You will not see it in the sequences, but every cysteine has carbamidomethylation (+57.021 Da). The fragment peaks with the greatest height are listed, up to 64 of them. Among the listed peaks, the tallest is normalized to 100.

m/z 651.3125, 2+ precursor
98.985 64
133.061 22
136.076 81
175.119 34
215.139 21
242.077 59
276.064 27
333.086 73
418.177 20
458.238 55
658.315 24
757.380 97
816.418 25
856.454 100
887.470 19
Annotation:
175.12	y1
276.06	b2
333.09	b3
458.24	y4
658.32	y6
757.38	y7
856.45	y8
Shortlist:
1. DCGIVVAEPEGR - secure
Formula: C53H88N16O20S
Calculated monoisotopic mass: 1300.6082 Da
Mass error: +1.8 ppm
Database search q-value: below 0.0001
Precursor neutral mass: 1300.610 Da
Stretches of unproven order: D1-C2, A7-E8, P9-G11

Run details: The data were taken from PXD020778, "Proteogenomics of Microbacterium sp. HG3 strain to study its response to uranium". Sample origin: Microbacterium sp. Recorded for this sample: strain: HG3. The proteins were cleaved with trypsin. These spectra were measured on Q Exactive HF.